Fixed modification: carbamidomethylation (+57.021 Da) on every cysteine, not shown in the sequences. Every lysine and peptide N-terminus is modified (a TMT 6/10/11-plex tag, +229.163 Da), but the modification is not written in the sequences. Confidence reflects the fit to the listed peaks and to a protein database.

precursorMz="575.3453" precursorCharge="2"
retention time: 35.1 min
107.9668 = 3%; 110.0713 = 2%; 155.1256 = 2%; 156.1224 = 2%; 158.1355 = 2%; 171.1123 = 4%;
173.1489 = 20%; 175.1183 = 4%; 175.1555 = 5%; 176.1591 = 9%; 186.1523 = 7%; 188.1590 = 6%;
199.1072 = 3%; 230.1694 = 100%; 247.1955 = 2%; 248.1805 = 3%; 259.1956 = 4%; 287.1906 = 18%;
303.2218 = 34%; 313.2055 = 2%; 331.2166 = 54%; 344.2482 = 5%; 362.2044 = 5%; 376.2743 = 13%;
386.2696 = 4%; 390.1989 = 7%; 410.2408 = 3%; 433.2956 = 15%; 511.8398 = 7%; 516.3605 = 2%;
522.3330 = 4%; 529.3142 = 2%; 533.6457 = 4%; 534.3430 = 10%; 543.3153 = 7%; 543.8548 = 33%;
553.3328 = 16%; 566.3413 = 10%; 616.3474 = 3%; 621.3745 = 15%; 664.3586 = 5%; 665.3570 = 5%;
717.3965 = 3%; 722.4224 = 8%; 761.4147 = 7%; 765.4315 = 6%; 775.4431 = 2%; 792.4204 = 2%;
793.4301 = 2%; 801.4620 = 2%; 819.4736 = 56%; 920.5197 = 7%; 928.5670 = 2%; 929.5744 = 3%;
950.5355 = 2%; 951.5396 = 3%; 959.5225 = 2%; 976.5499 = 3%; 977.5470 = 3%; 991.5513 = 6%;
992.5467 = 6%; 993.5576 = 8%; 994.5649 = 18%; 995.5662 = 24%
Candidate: TPTSTGK
Chance of being right: 99%
Formula: C44[13C]8H90N10[15N]2O16
Calculated mass: 1148.6807 Da
Share of listed intensity explained: 51%
Bonds covered: 6 of 6
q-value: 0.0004
Taxon: Mus musculus
Precursor neutral mass: 1148.676 Da
Stretches of unproven order: none
Ion assignments: y1+ 376.2743 | y2+ 433.2956 | y3+ 534.3430 | y4+ 621.3745 | y5+ 722.4224 | y6+ 819.4736 | y6++ 410.2408 | b1+ 331.2166 | b3+ 529.3142 | b4+ 616.3474 | b5+ 717.3965 | y6-H2O+ 801.4620 | a1+ 303.2218 | prec-H2O++ 566.3413 | whole tag 230.1694

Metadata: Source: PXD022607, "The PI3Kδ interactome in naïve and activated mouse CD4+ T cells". Species of origin: Mus musculus. Affinity purification of biotin-tagged PI3K p110δ from primary mouse CD4+ T cells, compared with control purifications from BirA-only mice, identifies the p110δ interactome. Purifications from unstimulated and TCR-stimulated cells were compared, and the interactome of naïve CD4+ T cells was compared with that of IL-2-expanded T cell blasts. Three independent experiments were TMT10plex-labelled and pooled. The sample: material: CD4+ T cell blasts; extract: streptavidin affinity purification; mixed: p110δ-AviTag vs control pull-down, unstimulated vs TCR-stimulated. Proteolysis was carried out with trypsin. Acquired on Q Exactive Plus with HCD.